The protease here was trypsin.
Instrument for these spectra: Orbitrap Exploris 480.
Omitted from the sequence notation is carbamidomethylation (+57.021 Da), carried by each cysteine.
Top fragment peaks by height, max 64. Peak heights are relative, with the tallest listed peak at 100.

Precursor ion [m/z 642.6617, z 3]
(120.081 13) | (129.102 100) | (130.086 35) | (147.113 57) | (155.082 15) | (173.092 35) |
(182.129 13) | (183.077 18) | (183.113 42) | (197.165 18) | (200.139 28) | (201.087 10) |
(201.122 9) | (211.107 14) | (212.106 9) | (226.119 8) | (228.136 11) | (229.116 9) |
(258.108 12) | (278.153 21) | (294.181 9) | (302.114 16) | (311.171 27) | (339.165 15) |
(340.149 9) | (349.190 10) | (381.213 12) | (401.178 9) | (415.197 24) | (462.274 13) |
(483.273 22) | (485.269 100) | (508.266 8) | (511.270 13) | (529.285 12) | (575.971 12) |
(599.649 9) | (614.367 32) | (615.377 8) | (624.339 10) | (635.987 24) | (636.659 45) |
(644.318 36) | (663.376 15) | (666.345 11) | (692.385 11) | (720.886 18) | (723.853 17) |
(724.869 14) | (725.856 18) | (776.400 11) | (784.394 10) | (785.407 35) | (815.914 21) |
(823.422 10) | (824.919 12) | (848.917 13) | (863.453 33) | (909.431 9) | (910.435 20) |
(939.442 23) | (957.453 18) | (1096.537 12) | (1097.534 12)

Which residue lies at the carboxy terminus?
Lysine (K)

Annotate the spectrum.
y1 +K at 147.11; y2 +M at 278.15; y3 +A at 349.19; y4 +I at 462.27; y8(2+) at 485.27; y11(2+) +KID at 663.38; y12(2+) +D at 720.89; y13(2+) +E at 785.41; y15(2+) +GV at 863.45; y15(3+) at 575.97; y16(3+) +A at 599.65; b2 +EA at 201.09; b3 +G at 258.11; b9 at 957.45; b15(2+) at 824.92; y1-H2O at 129.10; y1-NH3 at 130.09; y13-H2O(2+) at 776.40; b2-H2O at 183.08; b4-H2O at 339.17; b9-H2O at 939.44; b12-H2O(2+) at 666.35; b13-H2O(2+) at 723.85; b15-H2O(2+) at 815.91; a2 at 173.09; p-H2O(3+) at 636.66; internal-AGV at 228.14; internal-DVRH at 508.27

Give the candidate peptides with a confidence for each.
EAGVEDKIDVRHDIAMK 0.99